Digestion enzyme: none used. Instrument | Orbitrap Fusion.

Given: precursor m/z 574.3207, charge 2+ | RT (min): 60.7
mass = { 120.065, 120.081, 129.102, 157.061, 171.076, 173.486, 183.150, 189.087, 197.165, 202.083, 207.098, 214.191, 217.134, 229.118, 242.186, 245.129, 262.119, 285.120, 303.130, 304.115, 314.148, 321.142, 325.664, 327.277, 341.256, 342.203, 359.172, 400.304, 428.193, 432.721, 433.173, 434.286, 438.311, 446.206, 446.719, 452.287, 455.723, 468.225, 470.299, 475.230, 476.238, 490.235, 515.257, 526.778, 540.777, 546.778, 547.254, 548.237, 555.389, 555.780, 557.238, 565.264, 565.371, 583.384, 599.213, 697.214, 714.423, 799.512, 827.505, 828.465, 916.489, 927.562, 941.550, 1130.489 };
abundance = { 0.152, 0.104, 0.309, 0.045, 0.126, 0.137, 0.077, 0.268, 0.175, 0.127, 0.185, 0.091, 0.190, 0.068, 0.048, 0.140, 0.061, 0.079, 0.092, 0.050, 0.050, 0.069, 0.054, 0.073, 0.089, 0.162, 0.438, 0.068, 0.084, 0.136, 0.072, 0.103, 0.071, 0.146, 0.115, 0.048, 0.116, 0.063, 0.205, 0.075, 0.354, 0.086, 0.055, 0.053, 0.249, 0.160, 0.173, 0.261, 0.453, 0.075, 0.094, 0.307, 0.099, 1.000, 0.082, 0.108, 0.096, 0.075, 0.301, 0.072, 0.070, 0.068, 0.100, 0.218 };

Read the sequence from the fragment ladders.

Since the precursor at m/z 574.3207 has charge 2+, its neutral mass is 1146.627 Da.

Start at 19.018 (water plus a proton) and follow the y series from the C-terminus:
y1 120.065: +101.047 = T
y2 207.098: +87.033 = S
y3 321.142: +114.044 = N
y5 565.264: +244.122 = maybe F + P, or L/I + M; order not shown
Final y -> MH+: 582.37 = a stretch that the mass alone does not identify

The b series is read from the N-terminus and starts from a proton (1.007):
b2 242.186: +241.179 = maybe K + L/I; order not shown
b3 341.256: +99.070 = V
b4 470.299: +129.043 = E
b5 583.384: +113.085 = L/I
b7 827.505: +244.121 = maybe F + P, or L/I + M; order not shown
b8 941.550: +114.045 = N
Step from the final b ion to the whole peptide (MH+ - H2O): 188.07 = maybe G + M, or S + T; order not shown

From these steps alone: [241.179 Da]VEL[244.121 Da]NST. L stands for leucine or isoleucine, which have the same mass.

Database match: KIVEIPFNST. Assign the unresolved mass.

241.179: KI, 241.179 by calculation
244.121: PF, 244.121 by calculation
Calculated mass 1146.628 Da; observed 1146.627 Da.

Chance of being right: 0.99
Assignments: 120.065: y1, 207.098: y2, 321.142: y3, 565.264: y5, 242.186: b2, 341.256: b3, 470.299: b4, 583.384: b5, 827.505: b7, 941.550: b8, 189.087: y2-H2O, 303.130: y3-H2O, 304.115: y3-NH3, 547.254: y5-H2O, 548.237: y5-NH3, 452.287: b4-H2O, 565.371: b5-H2O, 214.191: a2, 555.389: a5, 799.512: a7, 342.203: int(IVE), 359.172: int(PFN), 446.206: int(PFNS), 120.081: immonium F